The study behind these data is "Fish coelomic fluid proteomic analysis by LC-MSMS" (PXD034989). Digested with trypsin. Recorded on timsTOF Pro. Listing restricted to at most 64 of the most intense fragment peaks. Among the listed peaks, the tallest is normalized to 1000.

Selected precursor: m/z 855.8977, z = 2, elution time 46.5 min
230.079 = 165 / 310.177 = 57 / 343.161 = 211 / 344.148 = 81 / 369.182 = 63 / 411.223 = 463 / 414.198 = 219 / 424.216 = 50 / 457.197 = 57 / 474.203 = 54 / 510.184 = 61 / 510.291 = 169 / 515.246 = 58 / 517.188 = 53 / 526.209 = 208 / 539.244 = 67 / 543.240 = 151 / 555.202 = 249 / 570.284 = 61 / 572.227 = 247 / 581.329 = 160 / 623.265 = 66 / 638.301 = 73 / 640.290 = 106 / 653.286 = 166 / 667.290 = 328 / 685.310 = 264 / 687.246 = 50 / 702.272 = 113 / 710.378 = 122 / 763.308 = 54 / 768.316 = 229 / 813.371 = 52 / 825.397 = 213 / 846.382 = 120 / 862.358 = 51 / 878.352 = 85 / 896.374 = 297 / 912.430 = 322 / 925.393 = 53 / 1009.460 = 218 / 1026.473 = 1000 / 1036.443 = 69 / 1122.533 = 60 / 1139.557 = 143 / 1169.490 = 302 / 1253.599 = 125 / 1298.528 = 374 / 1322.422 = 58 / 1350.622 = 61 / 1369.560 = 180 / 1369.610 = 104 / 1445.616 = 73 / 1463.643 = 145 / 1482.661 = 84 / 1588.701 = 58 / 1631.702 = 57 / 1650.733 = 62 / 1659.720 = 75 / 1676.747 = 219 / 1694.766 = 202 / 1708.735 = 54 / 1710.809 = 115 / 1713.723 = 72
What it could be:
1. DLDNNLNSDEAVTYK: 0.99
PTMs: none
Elemental formula: C71H111N19O30
Monoisotopic mass: 1709.7744 Da
Mass error: +3.8 ppm
Cleavages seen: 12 of 14
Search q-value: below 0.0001
From protein: Complement C4B (Chido/Rodgers blood group) (c4b, A0A8D0CMF4)
Position in protein: 1422-1436
Measured neutral mass: 1709.781 Da
Labelled peaks: 310.18 (y2), 344.15 (b3), 411.22 (y3), 510.29 (y4), 555.20 (b5-NH3), 570.28 (y10²⁺), 572.23 (b5), 581.33 (y5), 685.31 (b6), 710.38 (y6), 825.40 (y7), 912.43 (y8), 1009.46 (y9-NH3), 1026.47 (y9), 1122.53 (y10-NH3), 1139.56 (y10), 1253.60 (y11), 1350.62 (y12-NH3), 1482.66 (y13)
Apparently also in the isolation window: DNLAEC[Carbamidomethyl]LQDNDYNK (2+, m/z 856.37): 230.08 (b2), 343.16 (b3), 414.20 (b4), 424.22 (y3), 539.24 (y4), 543.24 (b5), 653.29 (y5), 768.32 (y6), 896.37 (y7), 1169.49 (y9), 1298.53 (y10), 1369.56 (y11)